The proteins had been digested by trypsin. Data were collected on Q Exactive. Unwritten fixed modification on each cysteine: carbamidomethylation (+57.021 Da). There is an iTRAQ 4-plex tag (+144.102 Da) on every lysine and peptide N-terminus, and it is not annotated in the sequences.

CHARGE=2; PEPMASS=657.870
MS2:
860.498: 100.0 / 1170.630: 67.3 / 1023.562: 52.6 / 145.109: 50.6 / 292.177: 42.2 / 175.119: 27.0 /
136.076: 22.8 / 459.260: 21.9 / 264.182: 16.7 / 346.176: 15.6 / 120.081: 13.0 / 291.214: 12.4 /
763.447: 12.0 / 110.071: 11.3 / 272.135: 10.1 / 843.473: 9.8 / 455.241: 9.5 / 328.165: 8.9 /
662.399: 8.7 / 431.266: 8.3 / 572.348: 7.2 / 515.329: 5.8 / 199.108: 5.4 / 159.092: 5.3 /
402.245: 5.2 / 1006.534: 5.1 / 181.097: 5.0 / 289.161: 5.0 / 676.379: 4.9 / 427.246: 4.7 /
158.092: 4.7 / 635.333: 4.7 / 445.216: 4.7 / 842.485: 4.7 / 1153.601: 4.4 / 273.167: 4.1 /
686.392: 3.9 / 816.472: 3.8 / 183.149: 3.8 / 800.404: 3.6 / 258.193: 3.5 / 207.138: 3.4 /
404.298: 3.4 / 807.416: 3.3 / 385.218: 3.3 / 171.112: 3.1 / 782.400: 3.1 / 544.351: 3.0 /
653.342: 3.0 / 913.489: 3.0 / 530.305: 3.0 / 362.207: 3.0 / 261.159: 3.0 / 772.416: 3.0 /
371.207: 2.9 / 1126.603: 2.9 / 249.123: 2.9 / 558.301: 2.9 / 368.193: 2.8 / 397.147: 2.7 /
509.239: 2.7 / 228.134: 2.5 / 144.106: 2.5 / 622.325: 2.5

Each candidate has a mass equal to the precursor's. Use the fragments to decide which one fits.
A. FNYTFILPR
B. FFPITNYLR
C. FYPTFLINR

It is C, FYPTFLINR. The b and y ion matches total 3 for A, 3 for B and 13 for C.

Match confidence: very high, 99%
Assignments: 120.081 imm(F); 136.076 imm(Y); 145.109 whole tag; 158.092 y1-NH3; 171.112 int. PT-CO; 175.119 y1; 181.097 int. PT-H2O; 199.108 int. PT; 228.134 int. IN; 249.123 int. TF; 261.159 int. FL; 264.182 a1; 272.135 y2-NH3; 289.161 y2; 292.177 b1; 328.165 int. PTF-H2O; 346.176 int. PTF; 362.207 int. TFL; 385.218 y3-NH3; 402.245 y3; 427.246 a2; 455.241 b2; 459.260 int. PTFL; 509.239 int. YPTF; 515.329 y4; 572.348 int. PTFLI; 635.333 b4-H2O; 653.342 b4; 662.399 y5; 763.447 y6; 772.416 a5; 782.400 b5-H2O; 800.404 b5; 842.485 y7-H2O; 843.473 y7-NH3; 860.498 y7; 913.489 b6; 1006.534 y8-NH3; 1023.562 y8